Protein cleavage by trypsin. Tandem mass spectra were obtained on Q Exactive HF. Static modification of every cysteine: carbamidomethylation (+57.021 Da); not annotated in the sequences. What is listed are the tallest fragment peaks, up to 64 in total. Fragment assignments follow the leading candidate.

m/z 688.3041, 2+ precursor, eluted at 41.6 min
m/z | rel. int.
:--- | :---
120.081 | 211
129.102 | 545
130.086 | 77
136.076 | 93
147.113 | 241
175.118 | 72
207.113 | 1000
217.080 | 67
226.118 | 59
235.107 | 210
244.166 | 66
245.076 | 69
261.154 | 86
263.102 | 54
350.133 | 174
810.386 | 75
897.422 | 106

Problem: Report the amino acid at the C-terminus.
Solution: K, that is, lysine.

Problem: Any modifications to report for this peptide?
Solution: No reportable modification.

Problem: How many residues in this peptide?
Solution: Residues: 11.

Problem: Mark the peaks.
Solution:
ion	m/z
y1	147.11
y2	261.15
y6	810.39
y7	897.42
b2	235.11
b3	350.13
y1-H2O	129.10
y1-NH3	130.09
a2	207.11
int. ES	217.08
int. DE	245.08
int. FD	263.10
Imm-F	120.08
Imm-Y	136.08

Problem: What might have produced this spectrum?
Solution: SFDESKEEYNK
ID confidence: 0.99